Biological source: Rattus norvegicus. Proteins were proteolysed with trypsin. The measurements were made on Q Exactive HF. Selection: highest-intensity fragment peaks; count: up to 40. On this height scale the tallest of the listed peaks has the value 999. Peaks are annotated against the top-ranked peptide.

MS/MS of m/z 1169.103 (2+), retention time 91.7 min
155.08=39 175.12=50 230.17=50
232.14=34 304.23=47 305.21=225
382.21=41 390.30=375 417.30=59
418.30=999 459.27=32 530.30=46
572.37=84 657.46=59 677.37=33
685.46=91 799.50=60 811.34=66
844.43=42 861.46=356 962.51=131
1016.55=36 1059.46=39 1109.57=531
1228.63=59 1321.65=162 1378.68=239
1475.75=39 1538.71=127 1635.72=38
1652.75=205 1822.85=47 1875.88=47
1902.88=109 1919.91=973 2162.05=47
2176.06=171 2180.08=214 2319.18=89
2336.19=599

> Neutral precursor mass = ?
Computed: 2336.191 Da. Method: (m/z − 1.00728) × 2.

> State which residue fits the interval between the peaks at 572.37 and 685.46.
The gap comes to 113.09. The residue that fits is leucine or isoleucine (L/I), residue mass 113.08.

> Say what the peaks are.
mz,ion
175.12,y1 +R
232.14,y2 +G
459.27,y4 +NL
530.30,y5 +A
677.37,y6 +F
861.46,y8 +PS
962.51,y9 +T
1109.57,y10 +F
1321.65,y12 +PD
1378.68,y13 +G
1538.71,y14 +C(cam)
1652.75,y15 +N
1822.85,y17 +GI
1919.91,y18 +P
418.30,b1 +(tmtpro)-L
572.37,b3 +PG
685.46,b4 +I
799.50,b5 +N
1016.55,b7 +C(cam)G
1228.63,b9 +PD
844.43,y8-NH3
1635.72,y15-NH3
1902.88,y18-NH3
390.30,a1
657.46,a4
155.08,internal PG
382.21,internal PGIN
305.21,tag ion

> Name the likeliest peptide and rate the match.
(tmtpro)-LPGINC(cam)GPDFTPSFANLGR (confidence 99%)

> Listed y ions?
y1, y2, y4, y5, y6, y8, y9, y10, y12, y13, y14, y15, y17 and y18.

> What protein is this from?
Eukaryotic translation initiation factor 4 gamma 1 (Eif4g1, D3ZU13), residues 659 to 677; it is shared, with other genes numbering 2.

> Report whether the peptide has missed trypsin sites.
Count: 0.